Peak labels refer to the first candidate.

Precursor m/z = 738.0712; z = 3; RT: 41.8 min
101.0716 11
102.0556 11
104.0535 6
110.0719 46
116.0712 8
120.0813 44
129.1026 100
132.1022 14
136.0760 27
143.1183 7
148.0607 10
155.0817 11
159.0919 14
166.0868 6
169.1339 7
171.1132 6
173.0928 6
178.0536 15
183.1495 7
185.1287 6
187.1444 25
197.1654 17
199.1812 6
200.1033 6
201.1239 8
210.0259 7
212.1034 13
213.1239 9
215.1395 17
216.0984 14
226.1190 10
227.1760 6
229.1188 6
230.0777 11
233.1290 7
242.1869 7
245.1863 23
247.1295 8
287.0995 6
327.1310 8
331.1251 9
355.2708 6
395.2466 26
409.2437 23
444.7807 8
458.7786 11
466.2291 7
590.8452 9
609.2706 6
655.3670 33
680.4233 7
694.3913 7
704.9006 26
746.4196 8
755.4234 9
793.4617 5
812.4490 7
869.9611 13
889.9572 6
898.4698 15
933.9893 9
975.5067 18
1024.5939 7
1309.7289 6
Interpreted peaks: [(132.1022, "y1"), (245.1863, "y2"), (242.1869, "b2"), (355.2708, "b3"), (1024.5939, "b10"), (590.8452, "b12(2+)"), (1309.7289, "b13"), (655.3670, "b13(2+)"), (704.9006, "b14(2+)"), (755.4234, "b15(2+)"), (812.4490, "b16(2+)"), (869.9611, "b17(2+)"), (898.4698, "b18(2+)"), (933.9893, "b19(2+)"), (227.1760, "y2-H2O"), (169.1339, "b3-H2O(2+)"), (746.4196, "b15-H2O(2+)"), (889.9572, "b18-NH3(2+)"), (975.5067, "b20-H2O(2+)"), (230.0777, "internal-GDG"), (287.0995, "internal-NGD"), (331.1251, "internal-TND"), (102.0556, "immonium E")]
Sequence: KILLGGRNGDGVEVTNDGATIL
How sure: secure
Formula: C94H162N28O33
Theoretical neutral mass: 2211.1859 Da
Error: +2.6 ppm
Backbone bonds with an ion: 13 of 21
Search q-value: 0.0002
Precursor neutral mass: 2211.192 Da

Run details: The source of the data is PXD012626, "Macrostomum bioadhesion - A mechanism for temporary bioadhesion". Sample from Macrostomum lignano. The study identifies the proteins behind temporary adhesion in the flatworm Macrostomum lignano. Adhesive footprints from intact and tail-amputated worms, deglycosylated tail tissue, and lectin PNA pull-downs with blocked-lectin controls were analysed by LC-MS/MS after digestion with different proteases. Recorded for this sample: strain: DV1; material: tail tissue; extract: deglycosylated. Digestion enzyme: Lys-N. How were the spectra acquired? On Q Exactive, using HCD.